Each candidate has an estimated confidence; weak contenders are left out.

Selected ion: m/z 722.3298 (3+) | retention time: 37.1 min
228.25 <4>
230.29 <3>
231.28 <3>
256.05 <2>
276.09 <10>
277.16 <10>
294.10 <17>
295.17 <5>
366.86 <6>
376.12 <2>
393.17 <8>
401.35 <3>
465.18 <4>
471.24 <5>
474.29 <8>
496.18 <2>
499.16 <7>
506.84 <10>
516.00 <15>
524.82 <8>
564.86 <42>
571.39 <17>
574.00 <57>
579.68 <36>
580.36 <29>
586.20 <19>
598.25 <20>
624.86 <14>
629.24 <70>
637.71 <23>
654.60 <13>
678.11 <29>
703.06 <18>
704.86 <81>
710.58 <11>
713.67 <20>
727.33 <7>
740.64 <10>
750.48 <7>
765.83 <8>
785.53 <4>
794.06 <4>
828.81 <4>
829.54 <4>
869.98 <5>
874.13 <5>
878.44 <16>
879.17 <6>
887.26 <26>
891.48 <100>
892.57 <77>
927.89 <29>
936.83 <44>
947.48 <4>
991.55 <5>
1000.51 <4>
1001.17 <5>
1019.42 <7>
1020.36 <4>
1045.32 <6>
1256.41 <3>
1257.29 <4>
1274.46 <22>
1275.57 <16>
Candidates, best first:
- (tmt)-STGSTS(ph)SQTQPGTGWVQF (less likely, 25%)
- (tmt)-STGS(ph)TSSQTQPGTGWVQF (less likely, 20%)
- (tmt)-STGSTSS(ph)QTQPGTGWVQF (less likely, 15%)
- (tmt)-S(ph)TGSTSSQTQPGTGWVQF (less likely, 10%)
Neutral mass: 2163.968 Da
Matched peaks, taking the likeliest candidate: {"y2-H2O": 276.09, "y2": 294.10, "y3-NH3": 376.12, "y3": 393.17, "b9-H3PO4++": 524.82, "b9-H2O++": 564.86, "b9++": 574.00, "b10++ or b11-H3PO4++": 637.71, "b13++": 765.83, "b15++ or b16-H3PO4++": 887.26, "y8": 891.48, "b16++": 936.83, "b8-H3PO4": 947.48, "b17-H2O++": 991.55, "b17++": 1000.51, "y9": 1019.42, "y9 13C": 1020.36, "b8": 1045.32, "b10": 1274.46, "b10 13C": 1275.57}

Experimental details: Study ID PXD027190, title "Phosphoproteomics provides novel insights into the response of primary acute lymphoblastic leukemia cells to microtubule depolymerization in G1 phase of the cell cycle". Sample from Homo sapiens. Conditions of this sample: strain: ALL-5 primary acute lymphoblastic leukemia cells; material: cells (G1 phase, elutriated); health: acute lymphoblastic leukemia; medium: Iscove's Modified Dulbecco's Medium with supplements; extract: phosphopeptide enriched (TiO2 and Fe-NTA). The proteins underwent trypsin digestion. Source instrument: Orbitrap Fusion Lumos. Fragment m/z values are accurate only to about 0.5.